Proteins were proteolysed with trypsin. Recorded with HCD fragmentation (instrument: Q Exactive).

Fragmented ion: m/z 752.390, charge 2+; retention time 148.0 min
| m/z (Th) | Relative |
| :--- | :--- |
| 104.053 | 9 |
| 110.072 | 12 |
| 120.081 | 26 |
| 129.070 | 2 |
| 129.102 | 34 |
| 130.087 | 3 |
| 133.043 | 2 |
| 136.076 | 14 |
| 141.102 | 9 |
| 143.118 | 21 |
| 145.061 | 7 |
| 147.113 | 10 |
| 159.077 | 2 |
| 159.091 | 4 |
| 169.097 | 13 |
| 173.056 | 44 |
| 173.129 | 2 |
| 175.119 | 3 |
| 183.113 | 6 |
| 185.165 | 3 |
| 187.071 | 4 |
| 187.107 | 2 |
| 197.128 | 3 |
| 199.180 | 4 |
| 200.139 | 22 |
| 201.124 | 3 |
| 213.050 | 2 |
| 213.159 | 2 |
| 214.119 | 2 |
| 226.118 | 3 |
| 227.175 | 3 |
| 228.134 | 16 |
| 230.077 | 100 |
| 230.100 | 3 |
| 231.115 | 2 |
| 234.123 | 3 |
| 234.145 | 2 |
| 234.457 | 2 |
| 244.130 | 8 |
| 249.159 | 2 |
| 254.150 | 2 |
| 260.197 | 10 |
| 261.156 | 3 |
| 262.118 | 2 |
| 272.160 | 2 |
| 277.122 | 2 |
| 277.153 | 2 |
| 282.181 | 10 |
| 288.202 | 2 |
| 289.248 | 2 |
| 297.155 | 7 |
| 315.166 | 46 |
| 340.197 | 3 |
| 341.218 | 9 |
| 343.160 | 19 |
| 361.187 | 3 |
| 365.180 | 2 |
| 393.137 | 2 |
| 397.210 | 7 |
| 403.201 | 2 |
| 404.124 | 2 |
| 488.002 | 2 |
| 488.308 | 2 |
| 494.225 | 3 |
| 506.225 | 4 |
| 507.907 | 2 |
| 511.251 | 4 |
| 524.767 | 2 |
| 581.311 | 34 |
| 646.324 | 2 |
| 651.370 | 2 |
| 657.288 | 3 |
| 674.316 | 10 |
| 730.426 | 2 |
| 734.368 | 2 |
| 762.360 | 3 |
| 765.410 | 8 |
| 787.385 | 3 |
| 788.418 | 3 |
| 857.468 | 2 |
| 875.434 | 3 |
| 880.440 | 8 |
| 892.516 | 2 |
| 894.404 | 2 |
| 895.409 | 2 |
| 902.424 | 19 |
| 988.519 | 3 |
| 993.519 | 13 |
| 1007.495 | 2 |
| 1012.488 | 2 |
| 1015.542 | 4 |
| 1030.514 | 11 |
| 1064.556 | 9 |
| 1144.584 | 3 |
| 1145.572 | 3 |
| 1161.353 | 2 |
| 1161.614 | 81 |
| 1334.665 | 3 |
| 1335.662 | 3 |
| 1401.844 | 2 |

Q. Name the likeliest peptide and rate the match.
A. (carb)-EGIPALDNYLDKL [0.90]

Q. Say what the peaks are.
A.
imm Y 136.076
int(PA-CO) 141.102
a1 145.061
int(PA) 169.097
b1 173.056
b2 230.077
int(DK) 244.130
int(YL-CO) 249.159
y2 260.197
int(YL) 277.153
int(IPA) 282.181
a3 315.166
b3 343.160
int(DNY) 393.137
int(PALD) 397.210
y4 488.308
int(LDNY) 506.225
b5 511.251
y10^2 581.311
y5 651.370
int(PALDNY) 674.316
y6 765.410
y7 880.440
y8 993.519
y9 1064.556
y10-NH3 1144.584
y10 1161.614